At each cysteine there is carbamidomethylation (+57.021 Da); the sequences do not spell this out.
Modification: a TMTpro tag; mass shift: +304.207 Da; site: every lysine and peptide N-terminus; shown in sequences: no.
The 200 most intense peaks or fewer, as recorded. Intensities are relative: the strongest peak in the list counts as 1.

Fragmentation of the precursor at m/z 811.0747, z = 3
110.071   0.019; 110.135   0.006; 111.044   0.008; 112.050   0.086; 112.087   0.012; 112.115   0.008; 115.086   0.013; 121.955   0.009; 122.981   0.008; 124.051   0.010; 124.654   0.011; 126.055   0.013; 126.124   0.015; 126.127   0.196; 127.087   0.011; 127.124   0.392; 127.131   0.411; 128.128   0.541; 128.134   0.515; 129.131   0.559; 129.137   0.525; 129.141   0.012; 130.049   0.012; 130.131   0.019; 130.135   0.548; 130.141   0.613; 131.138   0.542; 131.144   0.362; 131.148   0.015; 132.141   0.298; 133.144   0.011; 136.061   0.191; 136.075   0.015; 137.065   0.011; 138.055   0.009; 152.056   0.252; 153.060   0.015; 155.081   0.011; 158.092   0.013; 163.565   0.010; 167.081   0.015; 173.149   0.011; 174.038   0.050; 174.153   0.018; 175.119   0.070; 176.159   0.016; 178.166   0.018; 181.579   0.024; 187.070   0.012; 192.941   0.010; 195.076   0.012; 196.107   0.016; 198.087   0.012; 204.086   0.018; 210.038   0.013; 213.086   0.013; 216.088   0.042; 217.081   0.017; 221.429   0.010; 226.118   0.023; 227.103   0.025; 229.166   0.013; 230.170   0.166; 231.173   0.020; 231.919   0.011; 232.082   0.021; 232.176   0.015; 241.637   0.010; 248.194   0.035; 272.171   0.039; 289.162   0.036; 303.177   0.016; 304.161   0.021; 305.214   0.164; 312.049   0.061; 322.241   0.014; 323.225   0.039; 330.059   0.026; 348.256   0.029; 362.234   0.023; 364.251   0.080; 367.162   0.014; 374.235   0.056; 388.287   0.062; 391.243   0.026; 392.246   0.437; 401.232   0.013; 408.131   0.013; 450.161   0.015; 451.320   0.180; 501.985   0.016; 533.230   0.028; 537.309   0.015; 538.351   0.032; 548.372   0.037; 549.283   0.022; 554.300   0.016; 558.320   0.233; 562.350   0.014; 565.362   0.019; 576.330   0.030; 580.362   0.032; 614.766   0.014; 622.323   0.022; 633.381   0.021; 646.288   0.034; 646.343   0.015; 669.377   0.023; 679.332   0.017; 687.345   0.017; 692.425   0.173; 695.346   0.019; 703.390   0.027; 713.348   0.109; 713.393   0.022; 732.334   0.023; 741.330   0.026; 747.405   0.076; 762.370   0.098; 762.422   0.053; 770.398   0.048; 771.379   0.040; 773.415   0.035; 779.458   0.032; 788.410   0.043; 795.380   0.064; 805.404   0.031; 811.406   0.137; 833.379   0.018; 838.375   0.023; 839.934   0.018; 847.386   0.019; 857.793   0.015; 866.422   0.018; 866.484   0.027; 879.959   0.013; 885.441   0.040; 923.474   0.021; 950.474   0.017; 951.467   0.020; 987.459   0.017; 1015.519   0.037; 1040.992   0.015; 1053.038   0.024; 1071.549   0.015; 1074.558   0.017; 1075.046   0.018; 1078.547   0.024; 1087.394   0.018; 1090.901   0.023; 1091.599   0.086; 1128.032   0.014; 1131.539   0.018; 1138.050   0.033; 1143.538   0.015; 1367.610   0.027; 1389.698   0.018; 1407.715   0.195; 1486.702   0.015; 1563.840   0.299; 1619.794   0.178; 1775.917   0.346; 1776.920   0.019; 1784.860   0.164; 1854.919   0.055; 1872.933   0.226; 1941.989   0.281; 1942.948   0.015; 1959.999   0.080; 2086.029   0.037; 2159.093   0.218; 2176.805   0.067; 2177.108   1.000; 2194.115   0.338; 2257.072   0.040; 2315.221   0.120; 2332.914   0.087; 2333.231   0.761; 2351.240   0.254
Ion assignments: {"451.320": "y1", "538.351": "y2", "692.425": "y4", "779.458": "y5", "866.484": "y6", "1091.599": "y8", "703.390": "y11++", "392.246": "b1", "576.330": "b3", "788.410": "b5", "773.415": "y13-H3PO4++", "1941.989": "y17-H3PO4", "558.320": "b3-H2O", "770.398": "b5-H2O", "364.251": "a1", "805.404": "parent-NH3+++", "112.087": "Imm-R-NH3", "305.214": "cleaved tag", "126.124": "reporter ion", "126.127": "reporter ion", "127.124": "reporter ion", "127.131": "reporter ion", "128.128": "reporter ion", "128.134": "reporter ion", "129.131": "reporter ion", "129.137": "reporter ion", "129.141": "reporter ion", "130.131": "reporter ion", "130.135": "reporter ion", "130.141": "reporter ion", "131.138": "reporter ion", "131.144": "reporter ion", "131.148": "reporter ion", "132.141": "reporter ion", "133.144": "reporter ion"}
Possible identities:
1) SPSPDS(ph)AASRPQSSPGSK 90%
Elemental formula: C86[13C]14H166N25[15N]4O38P
Share of listed intensity explained: 48%
Protein match: MKIAA0670 protein (Acin1, Q80TU6)
Protein positions: 533-550
Protein's organism: Mus musculus
Order not fixed by the main ion series: P2-S3, P4-D5, S6-A7, A8-R10, P11-Q12, P15-G16

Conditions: Material from Mus musculus was analysed. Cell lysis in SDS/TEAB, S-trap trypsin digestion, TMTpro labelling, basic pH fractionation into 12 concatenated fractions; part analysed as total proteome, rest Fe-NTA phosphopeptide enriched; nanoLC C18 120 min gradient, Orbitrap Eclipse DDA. Sample details: material: chondrocytes; extract: phosphopeptide enriched (Fe-NTA); fraction: 07. Protease for the digest: trypsin.